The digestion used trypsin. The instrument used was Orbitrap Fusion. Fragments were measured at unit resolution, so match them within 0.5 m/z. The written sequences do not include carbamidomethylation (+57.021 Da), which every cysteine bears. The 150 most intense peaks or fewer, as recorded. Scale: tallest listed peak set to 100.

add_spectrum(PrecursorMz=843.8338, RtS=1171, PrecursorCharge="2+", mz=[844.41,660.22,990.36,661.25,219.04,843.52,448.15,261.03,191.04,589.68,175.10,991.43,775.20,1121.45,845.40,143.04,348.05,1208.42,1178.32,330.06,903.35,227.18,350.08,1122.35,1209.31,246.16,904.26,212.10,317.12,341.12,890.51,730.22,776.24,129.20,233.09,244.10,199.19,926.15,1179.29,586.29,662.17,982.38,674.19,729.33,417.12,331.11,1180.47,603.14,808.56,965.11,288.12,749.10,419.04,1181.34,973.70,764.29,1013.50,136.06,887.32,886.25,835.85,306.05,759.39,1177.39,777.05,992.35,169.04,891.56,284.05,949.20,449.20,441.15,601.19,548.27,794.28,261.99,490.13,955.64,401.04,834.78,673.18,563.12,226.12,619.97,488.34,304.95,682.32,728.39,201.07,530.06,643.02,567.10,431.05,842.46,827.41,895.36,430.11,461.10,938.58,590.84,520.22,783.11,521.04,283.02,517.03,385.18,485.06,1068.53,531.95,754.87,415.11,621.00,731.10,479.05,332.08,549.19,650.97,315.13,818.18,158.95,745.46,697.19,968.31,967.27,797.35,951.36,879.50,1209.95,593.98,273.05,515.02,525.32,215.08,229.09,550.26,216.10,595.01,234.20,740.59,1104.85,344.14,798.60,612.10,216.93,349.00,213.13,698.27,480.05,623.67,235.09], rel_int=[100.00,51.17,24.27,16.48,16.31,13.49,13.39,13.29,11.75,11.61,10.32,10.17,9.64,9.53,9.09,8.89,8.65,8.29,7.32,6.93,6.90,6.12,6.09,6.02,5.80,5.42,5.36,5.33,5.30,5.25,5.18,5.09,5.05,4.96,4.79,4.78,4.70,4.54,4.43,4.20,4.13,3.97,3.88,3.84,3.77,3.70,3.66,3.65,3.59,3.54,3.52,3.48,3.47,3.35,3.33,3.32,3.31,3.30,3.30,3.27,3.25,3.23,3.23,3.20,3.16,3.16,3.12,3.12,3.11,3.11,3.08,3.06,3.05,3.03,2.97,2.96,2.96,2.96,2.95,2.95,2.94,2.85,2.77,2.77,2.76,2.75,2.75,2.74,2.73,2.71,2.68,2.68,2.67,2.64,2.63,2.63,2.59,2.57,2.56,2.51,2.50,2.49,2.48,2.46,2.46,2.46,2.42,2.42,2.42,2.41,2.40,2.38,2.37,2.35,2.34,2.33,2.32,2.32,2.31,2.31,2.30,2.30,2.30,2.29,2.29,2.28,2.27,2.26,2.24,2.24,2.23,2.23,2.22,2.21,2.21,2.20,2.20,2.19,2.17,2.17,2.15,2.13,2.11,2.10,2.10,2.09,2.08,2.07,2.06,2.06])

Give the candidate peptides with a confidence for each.
SMMESMSQDPDMAAR (very strong)

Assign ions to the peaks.
- 175.10: y1
- 191.04: a2
- 201.07: b2-H2O
- 219.04: b2
- 229.09: y2-NH3
- 246.16: y2
- 317.12: y3
- 350.08: b3
- 448.15: y4
- 449.20: y4 isotope
- 461.10: b4-H2O
- 479.05: b4
- 563.12: y5
- 660.22: y6
- 661.25: y6 isotope
- 697.19: b6
- 775.20: y7
- 776.24: y7 isotope
- 903.35: y8
- 990.36: y9
- 991.43: y9 isotope
- 1121.45: y10
- 1122.35: y10 isotope
- 1208.42: y11
- 1209.31: y11 isotope

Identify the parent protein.
Ubiquilin-like protein (Ubqn, Q9VWD9, Drosophila melanogaster), residues 337 to 351.

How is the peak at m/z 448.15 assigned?
m/z 448.15 is due to y4, that is, the last 4 residues (MAAR), charge 1+.

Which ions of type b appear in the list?
b2, b3, b4 and b6.

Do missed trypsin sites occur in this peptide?
The peptide contains none.